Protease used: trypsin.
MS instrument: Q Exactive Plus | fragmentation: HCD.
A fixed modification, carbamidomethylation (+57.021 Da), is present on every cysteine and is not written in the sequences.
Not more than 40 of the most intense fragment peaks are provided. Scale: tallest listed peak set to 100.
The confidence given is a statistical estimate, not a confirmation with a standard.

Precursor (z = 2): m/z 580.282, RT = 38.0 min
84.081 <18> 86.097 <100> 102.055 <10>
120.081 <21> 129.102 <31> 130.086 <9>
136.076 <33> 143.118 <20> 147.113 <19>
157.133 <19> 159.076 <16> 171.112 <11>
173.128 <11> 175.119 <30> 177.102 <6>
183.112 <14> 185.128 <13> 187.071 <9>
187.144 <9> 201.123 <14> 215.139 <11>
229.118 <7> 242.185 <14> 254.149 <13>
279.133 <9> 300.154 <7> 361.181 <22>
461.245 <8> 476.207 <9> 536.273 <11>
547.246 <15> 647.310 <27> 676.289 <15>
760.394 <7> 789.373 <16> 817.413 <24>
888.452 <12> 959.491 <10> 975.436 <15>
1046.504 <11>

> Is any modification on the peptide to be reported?
Yes, specifically deamidation on N8.

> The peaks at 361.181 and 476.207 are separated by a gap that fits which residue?
The residue matching the gap of 115.026 is asparagine (N) with deamidation, residue mass 115.027.

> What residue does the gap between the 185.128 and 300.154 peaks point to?
The match is aspartate (D): gap 115.026, residue mass 115.027.

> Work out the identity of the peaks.
Imm-L/I at 86.097; Imm-E at 102.055; a2 at 157.133; y1 at 175.119; b2 at 185.128; b3 at 300.154; y3 at 361.181; y4 at 476.207; y5 at 547.246; y6 at 676.289; y7 at 789.373; y9 at 975.436

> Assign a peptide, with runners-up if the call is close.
{"LADALEAN(+0.98)ADR": "near certain, 99%"}

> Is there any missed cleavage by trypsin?
No missed cleavages.

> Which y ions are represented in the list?
y1, y3, y4, y5, y6, y7 and y9.

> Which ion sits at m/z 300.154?
The peak at m/z 300.154 belongs to b3, i.e. the first 3 residues (LAD), charge 1+.